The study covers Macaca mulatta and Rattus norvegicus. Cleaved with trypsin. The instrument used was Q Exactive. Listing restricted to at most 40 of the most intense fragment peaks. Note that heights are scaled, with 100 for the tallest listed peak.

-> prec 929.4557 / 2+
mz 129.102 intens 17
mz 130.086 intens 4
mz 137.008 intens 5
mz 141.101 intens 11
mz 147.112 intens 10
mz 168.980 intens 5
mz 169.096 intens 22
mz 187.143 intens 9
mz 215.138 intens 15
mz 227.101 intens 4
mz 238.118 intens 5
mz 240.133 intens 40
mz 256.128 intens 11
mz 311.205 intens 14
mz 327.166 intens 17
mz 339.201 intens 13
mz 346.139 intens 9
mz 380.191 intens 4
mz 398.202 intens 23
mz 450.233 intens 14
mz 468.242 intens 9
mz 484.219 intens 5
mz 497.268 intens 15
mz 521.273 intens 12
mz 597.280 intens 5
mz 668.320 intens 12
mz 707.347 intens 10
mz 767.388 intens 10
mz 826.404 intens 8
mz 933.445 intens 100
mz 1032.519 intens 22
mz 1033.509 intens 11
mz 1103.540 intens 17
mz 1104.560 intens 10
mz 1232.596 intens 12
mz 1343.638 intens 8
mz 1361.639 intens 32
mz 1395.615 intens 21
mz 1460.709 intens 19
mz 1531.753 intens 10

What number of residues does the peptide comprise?
Length: 18 residues.

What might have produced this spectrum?
ASPAAVEEAVPEWASCLK
ID confidence: 0.98

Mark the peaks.
y1 147.112
y4 450.233
y5 521.273
y6 707.347
y8 933.445
y9 1032.519
y10 1103.540
y11 1232.596
y12 1361.639
y13 1460.709
y14 1531.753
b3 256.128
b4 327.166
b5 398.202
b6 497.268
b9 826.404
y1-18 129.102
y1-17 130.086
y12-18 1343.638
b3-18 238.118
b5-18 380.191
internal PA-28 141.101
internal PA 169.096
internal PE 227.101
internal PAA 240.133
internal PAAV 339.201
internal PAAVE 468.242
internal PEWA 484.219

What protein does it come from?
N-deacetylase and N-sulfotransferase 1 (NDST1, F6PL92, Macaca mulatta), residues 684 to 701 (other genes whose proteins hold it: 2).

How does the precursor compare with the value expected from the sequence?
Computed m/z 929.4562, giving -0.5 ppm error.

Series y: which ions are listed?
y1, y4, y5, y6, y8, y9, y10, y11, y12, y13 and y14.